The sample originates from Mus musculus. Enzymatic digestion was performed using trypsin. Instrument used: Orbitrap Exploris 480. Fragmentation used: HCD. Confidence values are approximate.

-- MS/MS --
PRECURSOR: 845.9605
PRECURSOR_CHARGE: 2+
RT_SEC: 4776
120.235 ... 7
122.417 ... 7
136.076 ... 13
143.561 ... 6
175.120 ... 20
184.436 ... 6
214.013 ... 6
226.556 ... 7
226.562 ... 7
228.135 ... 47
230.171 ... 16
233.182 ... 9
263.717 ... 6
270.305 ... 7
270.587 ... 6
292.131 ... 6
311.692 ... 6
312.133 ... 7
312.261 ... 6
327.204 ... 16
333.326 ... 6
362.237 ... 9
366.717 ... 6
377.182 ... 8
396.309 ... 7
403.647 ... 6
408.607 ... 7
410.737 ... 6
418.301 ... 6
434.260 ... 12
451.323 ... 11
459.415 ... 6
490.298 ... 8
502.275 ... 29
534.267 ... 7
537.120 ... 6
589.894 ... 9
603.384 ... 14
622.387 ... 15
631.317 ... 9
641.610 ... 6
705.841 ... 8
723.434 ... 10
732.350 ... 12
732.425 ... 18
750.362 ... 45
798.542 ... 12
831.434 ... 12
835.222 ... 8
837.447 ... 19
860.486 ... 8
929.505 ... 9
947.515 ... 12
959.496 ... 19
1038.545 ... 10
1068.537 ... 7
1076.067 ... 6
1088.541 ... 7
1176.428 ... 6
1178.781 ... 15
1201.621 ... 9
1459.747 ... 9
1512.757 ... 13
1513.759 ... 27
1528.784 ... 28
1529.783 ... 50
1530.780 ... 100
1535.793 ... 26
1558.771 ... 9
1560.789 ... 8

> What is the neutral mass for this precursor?
A neutral mass of 1689.906 Da follows from (m/z − 1.00728) × 2.

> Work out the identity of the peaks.
502.275: y4
175.120: y1
959.496: y8
837.447: prec-17^2+
732.425: b4
603.384: b3
947.515: b6
831.434: y7
929.505: b6-18
1201.621: y10
362.237: b1
631.317: y5
860.486: b5
490.298: b2
1088.541: y9

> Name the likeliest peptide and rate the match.
#1 [+304.2071]-GQLEQSIEVNNR (99%)

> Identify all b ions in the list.
b1, b2, b3, b4, b5 and b6.

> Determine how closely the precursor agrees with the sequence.
The calculated value is m/z 845.9558, and the resulting error is +5.6 ppm.

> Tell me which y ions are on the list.
y1, y4, y5, y7, y8, y9 and y10.

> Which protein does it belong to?
Myomegalin (Pde4dip, Q80YT7), residues 1936 to 1947.